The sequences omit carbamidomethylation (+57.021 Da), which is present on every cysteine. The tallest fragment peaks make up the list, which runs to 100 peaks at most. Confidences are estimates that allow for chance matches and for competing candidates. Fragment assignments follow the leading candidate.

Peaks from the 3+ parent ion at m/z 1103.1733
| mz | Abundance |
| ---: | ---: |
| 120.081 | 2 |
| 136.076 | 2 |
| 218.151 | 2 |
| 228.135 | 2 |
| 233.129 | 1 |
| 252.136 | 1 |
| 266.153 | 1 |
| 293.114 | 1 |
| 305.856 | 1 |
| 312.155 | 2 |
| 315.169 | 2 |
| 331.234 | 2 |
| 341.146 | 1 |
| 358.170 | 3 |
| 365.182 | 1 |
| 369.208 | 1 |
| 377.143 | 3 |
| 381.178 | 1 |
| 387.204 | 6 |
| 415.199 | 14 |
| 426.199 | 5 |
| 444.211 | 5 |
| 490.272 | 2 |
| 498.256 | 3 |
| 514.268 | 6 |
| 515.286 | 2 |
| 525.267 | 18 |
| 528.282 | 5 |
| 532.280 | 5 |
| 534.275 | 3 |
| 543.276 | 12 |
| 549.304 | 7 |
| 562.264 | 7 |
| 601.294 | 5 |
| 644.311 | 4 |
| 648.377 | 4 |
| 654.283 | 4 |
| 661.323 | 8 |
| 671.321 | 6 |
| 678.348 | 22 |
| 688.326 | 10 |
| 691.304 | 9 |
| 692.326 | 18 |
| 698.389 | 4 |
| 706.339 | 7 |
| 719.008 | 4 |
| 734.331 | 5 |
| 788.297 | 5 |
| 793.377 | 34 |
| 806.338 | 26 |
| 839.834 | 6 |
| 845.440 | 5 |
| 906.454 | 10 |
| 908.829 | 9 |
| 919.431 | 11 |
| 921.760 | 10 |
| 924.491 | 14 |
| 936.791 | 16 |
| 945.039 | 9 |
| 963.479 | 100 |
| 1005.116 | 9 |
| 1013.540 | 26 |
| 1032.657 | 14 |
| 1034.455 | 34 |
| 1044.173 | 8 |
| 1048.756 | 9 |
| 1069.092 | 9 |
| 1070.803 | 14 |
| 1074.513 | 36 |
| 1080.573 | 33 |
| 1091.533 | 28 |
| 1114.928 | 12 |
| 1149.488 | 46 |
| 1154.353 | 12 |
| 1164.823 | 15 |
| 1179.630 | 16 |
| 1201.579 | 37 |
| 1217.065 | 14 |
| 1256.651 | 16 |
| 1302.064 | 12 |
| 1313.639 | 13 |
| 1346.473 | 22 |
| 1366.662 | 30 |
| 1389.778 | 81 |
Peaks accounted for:
218.151  y2 +AK
331.234  y3 +L
549.304  y4 +W(+31.99)
678.348  y5 +E
793.377  y6 +D
906.454  y7 +L
963.479  y8 +G
1091.533  y9 +Q
1366.662  y11 +FQ
444.211  b4
543.276  b5 +V
706.339  b6 +Y
532.280  y4-NH3
661.323  y5-NH3
1074.513  y9-NH3
1201.579  y10-H2O
601.294  y10-H2O(2+)
312.155  b3-H2O
426.199  b4-H2O
525.267  b5-H2O
688.326  b6-H2O
515.286  a5
252.136  int PGP
315.169  int SLN
415.199  int YPGP
562.264  int PGPYF
120.081  Imm-F
136.076  Imm-Y
Best hit: ESLNVYPGPYFEDLDDSFQQGLDEW(+31.99)LAK (40%); or something else (60%)
Measured neutral mass: 3306.498 Da

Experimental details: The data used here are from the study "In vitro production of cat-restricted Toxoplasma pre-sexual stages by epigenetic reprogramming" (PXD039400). Species listed for the study: Homo sapiens and Toxoplasma gondii RH. Experimental condition: strain: RH AP2XII-1 mAID / AP2XI-2 mAID; material: infected human foreskin fibroblast cells; genotype: AP2XII-1 and AP2XI-2 conditional double knockdown (auxin-inducible degron); treatment: indole-3-acetic acid (AP2 depletion); time: 48 h; medium: DMEM with 10% fetal bovine serum. Proteins were digested with trypsin. The mass spectrometer used for acquisition was Q Exactive HF.